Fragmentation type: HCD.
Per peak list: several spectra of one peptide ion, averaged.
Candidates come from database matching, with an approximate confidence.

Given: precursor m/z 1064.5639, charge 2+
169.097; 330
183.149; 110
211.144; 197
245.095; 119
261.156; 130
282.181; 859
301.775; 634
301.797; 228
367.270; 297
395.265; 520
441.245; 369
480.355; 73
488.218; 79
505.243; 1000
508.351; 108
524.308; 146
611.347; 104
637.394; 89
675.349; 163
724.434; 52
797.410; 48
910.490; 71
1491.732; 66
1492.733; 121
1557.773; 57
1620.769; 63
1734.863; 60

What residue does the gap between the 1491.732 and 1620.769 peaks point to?
The gap is 129.037, which matches glutamate (E), residue mass 129.043.

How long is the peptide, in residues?
Residue count: 20.

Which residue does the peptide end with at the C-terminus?
Lysine (K).

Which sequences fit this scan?
1) IPALIESGELESTIGLPM[Oxidation]NK (99%)

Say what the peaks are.
261.156 -> y2 +NK, 505.243 -> y4 +PM[Oxidation], 675.349 -> y6 +GL, 1491.732 -> y14, 1620.769 -> y15 +E, 211.144 -> b2 +IP, 282.181 -> b3 +A, 395.265 -> b4 +L, 508.351 -> b5 +I, 637.394 -> b6 +E, 910.490 -> b9 +SGE, 441.245 -> y4-CH4SO, 488.218 -> y4-NH3, 611.347 -> y6-CH4SO, 724.434 -> y7-CH4SO, 183.149 -> a2, 367.270 -> a4, 480.355 -> a5, 169.097 -> int. PA, 245.095 -> int. PM[Oxidation], 524.308 -> int. PALIE

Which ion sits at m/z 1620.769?
m/z 1620.769: y15, the last 15 residues (ESGELESTIGLPMNK), charge 1+.